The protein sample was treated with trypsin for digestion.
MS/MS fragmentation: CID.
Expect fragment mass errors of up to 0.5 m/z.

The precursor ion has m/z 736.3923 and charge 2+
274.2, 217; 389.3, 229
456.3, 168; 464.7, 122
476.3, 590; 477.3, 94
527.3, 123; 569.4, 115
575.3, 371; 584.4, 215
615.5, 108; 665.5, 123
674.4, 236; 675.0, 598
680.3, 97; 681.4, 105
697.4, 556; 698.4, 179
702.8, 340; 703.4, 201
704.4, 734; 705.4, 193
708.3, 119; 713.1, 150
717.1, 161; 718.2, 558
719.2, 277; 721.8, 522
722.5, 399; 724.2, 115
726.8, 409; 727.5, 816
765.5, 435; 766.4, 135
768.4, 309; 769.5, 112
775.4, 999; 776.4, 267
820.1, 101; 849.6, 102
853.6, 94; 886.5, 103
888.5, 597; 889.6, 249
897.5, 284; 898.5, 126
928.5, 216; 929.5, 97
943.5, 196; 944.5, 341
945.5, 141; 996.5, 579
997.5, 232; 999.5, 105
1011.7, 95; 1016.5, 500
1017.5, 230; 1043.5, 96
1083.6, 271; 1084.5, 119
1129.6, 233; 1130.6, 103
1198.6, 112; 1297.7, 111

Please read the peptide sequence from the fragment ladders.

The neutral mass is 1470.770 Da for the 2+ precursor at m/z 736.3923.

y series, read from the C-terminus, beginning at water plus a proton (19.018):
y2 274.2: +255.2 = a gap (could be R + V, in either order)
y3 389.3: +115.1 = D
y4 476.3: +87.0 = S
y5 575.3: +99.0 = V
y6 704.4: +129.1 = E
y7 775.4: +71.0 = A
y8 888.5: +113.1 = L/I
y9 1016.5: +128.0 = K/Q
y10 1129.6: +113.1 = L/I
Delta (MH+ - last y): 342.2 = a gap (could be R + W, in either order)

b ladder (N-terminus first), start = proton (1.007):
b ion 456.3: +455.3 = a stretch of undetermined residues
b ion 584.4: +128.1 = K/Q
b ion 697.4: +113.0 = L/I
b ion 768.4: +71.0 = A
b ion 897.5: +129.1 = E
b ion 996.5: +99.0 = V
b ion 1083.6: +87.1 = S
b ion 1198.6: +115.0 = D
b ion 1297.7: +99.1 = V
Subtracting water and the last b ion from MH+: 156.1 = R

Combined: [342.2 Da]L(K/Q)LAEVSDVR. These steps give only the mass of each gap. I and L are not distinguished.

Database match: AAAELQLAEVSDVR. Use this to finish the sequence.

Gap 342.2 -> AAAE (342.154)
The peptide's calculated mass is 1470.768 Da.

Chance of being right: 0.99
Explained peaks: y7 775.4 | parent-H2O++ 727.5 | y6 704.4 | y8 888.5 | y4 476.3 | b10 996.5 | b7 697.4 | y9 1016.5 | y5 575.3 | b8 768.4 | b9 897.5 | b11 1083.6 | y7 iso1 776.4 | y8 iso1 889.6 | y10 1129.6 | b10 iso1 997.5 | y9 iso1 1017.5 | y3 389.3 | y2 274.2 | b6 584.4 | y6 iso1 705.4 | b7 iso1 698.4 | b5 456.3 | b9 iso1 898.5 | y12++ 665.5 | b11 iso1 1084.5 | b8 iso1 769.5 | b12 1198.6 | b13 1297.7 | y9-NH3 999.5 | y10 iso1 1130.6 | y4 iso1 477.3